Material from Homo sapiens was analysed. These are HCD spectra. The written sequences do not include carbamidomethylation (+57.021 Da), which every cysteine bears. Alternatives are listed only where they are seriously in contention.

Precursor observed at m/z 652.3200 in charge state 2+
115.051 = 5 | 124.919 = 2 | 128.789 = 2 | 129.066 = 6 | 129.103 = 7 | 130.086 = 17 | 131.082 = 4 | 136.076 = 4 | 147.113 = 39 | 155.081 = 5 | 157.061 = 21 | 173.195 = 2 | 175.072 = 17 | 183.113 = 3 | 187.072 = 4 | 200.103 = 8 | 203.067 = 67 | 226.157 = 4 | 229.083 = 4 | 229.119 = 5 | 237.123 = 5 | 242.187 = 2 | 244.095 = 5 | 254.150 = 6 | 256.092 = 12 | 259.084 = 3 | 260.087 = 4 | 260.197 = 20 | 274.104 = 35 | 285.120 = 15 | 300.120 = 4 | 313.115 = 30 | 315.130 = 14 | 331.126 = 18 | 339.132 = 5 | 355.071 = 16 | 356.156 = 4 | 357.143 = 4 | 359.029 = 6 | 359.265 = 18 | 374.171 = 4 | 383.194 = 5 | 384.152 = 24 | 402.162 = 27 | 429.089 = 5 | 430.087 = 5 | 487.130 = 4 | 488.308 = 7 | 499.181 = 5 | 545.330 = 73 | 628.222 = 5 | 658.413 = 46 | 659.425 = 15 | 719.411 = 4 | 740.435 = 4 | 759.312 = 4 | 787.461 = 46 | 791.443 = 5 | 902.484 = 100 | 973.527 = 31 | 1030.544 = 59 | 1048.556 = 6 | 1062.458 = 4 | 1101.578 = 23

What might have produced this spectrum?
SDAGADELGEVIK (prob. 90%)

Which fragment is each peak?
129.066 internal-AG; 129.103 y1-18; 130.086 y1-17; 147.113 y1; 175.072 a2; 187.072 internal-DA; 200.103 internal-AGA; 203.067 b2; 229.119 internal-EV; 242.187 y2-18; 244.095 internal-DAG; 256.092 b3-18; 260.197 y2; 274.104 b3; 313.115 b4-18; 315.130 internal-DAGA; 331.126 b4; 359.265 y3; 384.152 b5-18; 402.162 b5; 488.308 y4; 499.181 b6-18; 545.330 y5; 628.222 b7-18; 658.413 y6; 759.312 b8; 787.461 y7; 902.484 y8; 973.527 y9; 1030.544 y10; 1101.578 y11

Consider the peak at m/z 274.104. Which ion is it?
The ion observed at m/z 274.104 is b3. It represents the first 3 residues (SDA), charge 1+.

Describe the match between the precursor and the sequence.
Theoretical m/z = 652.3224, thus error = -3.7 ppm.